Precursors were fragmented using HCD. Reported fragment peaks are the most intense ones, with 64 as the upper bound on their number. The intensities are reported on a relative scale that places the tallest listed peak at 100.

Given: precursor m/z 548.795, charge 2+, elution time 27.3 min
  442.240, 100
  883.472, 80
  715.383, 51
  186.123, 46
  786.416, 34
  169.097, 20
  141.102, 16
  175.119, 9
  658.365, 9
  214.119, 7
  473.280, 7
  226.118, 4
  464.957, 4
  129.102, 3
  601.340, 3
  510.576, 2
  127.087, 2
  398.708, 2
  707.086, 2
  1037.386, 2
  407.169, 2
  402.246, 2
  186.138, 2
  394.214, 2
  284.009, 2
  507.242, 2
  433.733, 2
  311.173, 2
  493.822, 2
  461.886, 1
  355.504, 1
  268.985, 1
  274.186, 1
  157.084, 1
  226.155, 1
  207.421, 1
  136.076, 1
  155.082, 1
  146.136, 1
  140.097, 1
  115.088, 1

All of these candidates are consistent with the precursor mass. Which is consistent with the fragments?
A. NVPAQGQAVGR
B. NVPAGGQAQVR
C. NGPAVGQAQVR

Choice B, NVPAGGQAQVR.

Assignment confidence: 0.99
Fragment ions: internal-PA-CO at 141.102, internal-PA at 169.097, y1 at 175.119, a2 at 186.123, b2 at 214.119, internal-PAG at 226.118, y2 at 274.186, b3 at 311.173, y3 at 402.246, y9-NH3++ at 433.733, y9++ at 442.240, y4 at 473.280, y5 at 601.340, y6 at 658.365, y7 at 715.383, y8 at 786.416, y9 at 883.472